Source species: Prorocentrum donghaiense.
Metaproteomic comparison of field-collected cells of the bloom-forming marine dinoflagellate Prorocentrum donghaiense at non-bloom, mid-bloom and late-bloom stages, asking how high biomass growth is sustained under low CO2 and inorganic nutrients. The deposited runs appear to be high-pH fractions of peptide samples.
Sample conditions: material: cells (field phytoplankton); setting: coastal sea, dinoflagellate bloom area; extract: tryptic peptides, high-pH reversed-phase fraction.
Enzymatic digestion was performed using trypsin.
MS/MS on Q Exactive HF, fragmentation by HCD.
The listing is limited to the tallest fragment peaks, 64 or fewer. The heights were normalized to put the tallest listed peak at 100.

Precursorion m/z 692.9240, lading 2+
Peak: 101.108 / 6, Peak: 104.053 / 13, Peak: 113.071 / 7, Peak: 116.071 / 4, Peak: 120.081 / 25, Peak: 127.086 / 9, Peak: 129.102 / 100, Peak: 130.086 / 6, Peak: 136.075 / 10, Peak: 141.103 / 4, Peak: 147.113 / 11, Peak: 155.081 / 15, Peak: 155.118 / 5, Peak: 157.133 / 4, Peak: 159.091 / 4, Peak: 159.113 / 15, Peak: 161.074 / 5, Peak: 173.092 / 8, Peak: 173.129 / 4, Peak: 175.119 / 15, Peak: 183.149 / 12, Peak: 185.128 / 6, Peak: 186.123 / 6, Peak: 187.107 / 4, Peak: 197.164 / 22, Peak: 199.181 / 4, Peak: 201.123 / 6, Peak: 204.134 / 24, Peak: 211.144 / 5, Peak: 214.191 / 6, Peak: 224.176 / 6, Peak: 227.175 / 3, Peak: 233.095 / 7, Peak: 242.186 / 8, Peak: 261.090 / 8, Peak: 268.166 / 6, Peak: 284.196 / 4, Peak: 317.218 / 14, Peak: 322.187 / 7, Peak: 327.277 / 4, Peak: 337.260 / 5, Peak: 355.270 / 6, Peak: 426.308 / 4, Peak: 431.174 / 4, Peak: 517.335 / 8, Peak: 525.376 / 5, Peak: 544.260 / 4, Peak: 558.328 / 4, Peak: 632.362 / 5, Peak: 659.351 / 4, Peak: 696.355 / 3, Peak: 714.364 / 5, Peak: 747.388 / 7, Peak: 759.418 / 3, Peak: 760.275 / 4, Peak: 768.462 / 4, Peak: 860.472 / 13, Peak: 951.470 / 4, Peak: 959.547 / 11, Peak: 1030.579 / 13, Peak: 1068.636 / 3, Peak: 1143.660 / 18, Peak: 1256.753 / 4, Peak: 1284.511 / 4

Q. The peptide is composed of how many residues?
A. A total of 13 residues.

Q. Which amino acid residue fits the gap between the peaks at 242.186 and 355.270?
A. Gap of 113.084 observed, consistent with residue mass 113.084 for leucine or isoleucine (L/I).

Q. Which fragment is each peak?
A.
ion	m/z
y1 +K	147.113
y2 +G	204.134
y3 +I	317.218
y5 +SL	517.335
y6 +N(deam)	632.362
y7 +D	747.388
y8 +L	860.472
y9 +V	959.547
y10 +A	1030.579
y11 +L	1143.660
y12 +I	1256.753
b2 +KI	242.186
b3 +L	355.270
b4 +A	426.308
b5 +V	525.376
b10	1068.636
y1-H2O	129.102
y1-NH3	130.086
y2-H2O	186.123
y2-NH3	187.107
b2-H2O	224.176
b3-H2O	337.260
a1	101.108
a2	214.191
a3	327.277
internal LAV	284.196

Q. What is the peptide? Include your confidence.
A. KILAVLDN(deam)SLIGK
Match confidence: 0.99
Next best: none found

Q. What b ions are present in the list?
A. b2, b3, b4, b5 and b10.

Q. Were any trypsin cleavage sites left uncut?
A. The count is 1, after K1.